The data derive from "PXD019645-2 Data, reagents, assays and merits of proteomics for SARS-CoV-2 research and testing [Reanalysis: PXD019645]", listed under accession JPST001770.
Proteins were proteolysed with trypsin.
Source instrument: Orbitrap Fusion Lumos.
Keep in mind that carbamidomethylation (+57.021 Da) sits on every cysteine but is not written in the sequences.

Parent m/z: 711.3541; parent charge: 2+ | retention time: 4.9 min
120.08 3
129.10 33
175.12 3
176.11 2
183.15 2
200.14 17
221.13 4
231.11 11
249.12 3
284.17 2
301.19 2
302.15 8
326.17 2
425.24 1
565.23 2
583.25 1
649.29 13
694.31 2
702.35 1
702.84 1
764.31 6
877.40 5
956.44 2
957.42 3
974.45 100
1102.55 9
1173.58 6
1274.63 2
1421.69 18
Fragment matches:
m/z 175.12: y1 +R
m/z 649.29: y6
m/z 764.31: y7 +D
m/z 877.40: y8 +L
m/z 974.45: y9 +P
m/z 1102.55: y10 +K
m/z 1173.58: y11 +A
m/z 1274.63: y12 +T
m/z 249.12: b2 +FT
m/z 956.44: y9-H2O
m/z 957.42: y9-NH3
m/z 231.11: b2-H2O
m/z 302.15: b3-H2O
m/z 221.13: a2
m/z 702.35: precursor-H2O^2
m/z 702.84: precursor-NH3^2
m/z 200.14: internal-AK
m/z 301.19: internal-TAK
m/z 326.17: internal-PLD
m/z 120.08: imm(F)
Proposed peptides:
* FTAKPLDSNSGER (prob. 99%)
Molecular formula: C60H96N18O22
Calculated mass: 1420.6947 Da
Precursor mass error: -0.7 ppm
Intensity explained: 76%
Observed mass: 1420.694 Da